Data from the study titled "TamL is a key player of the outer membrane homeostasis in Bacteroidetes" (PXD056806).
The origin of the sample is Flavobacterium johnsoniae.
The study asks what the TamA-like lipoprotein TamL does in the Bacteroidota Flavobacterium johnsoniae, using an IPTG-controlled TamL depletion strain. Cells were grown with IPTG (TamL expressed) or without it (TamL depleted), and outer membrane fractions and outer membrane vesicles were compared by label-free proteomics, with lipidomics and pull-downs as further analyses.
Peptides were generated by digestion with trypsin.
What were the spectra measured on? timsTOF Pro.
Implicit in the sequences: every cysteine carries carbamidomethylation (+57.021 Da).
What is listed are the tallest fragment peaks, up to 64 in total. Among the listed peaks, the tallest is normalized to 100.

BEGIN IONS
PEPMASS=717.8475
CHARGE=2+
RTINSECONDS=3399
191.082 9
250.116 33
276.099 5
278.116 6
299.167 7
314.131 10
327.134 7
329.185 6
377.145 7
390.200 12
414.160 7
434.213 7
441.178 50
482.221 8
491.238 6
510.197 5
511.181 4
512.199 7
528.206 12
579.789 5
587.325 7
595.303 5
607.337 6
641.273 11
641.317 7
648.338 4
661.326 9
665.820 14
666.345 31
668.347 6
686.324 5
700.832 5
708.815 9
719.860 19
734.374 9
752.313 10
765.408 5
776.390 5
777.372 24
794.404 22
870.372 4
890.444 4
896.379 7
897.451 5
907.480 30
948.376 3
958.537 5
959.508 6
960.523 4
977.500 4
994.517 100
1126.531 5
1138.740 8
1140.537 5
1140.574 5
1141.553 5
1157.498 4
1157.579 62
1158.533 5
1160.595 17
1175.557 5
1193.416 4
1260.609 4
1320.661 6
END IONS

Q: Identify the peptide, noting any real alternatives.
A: NYYSLQYLENK - almost certain

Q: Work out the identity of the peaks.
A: a(2) (250.12); b(2) (278.12); int. YY (327.13); y(3) (390.20); b(3) (441.18); b(4)-18 (510.20); b(4)-17 (511.18); b(4) (528.21); y(5)-18 (648.34); y(5) (666.35); b(6)-17 (752.31); y(6)-18 (776.39); y(6)-17 (777.37); y(6) (794.40); y(7)-17 (890.44); y(7) (907.48); y(8)-17 (977.50); y(8) (994.52); y(9)-17 (1140.57); b(9)-17 (1157.50); y(9) (1157.58); y(10) (1320.66)

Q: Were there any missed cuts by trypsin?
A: It has none.

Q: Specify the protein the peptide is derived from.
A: Lipoprotein (SAMN05444388_105202, A0A1M5P1G2), residues 69 to 79.

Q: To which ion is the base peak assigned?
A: The ion observed at m/z 994.517 is y(8). It represents the last 8 residues (SLQYLENK), charge 1+.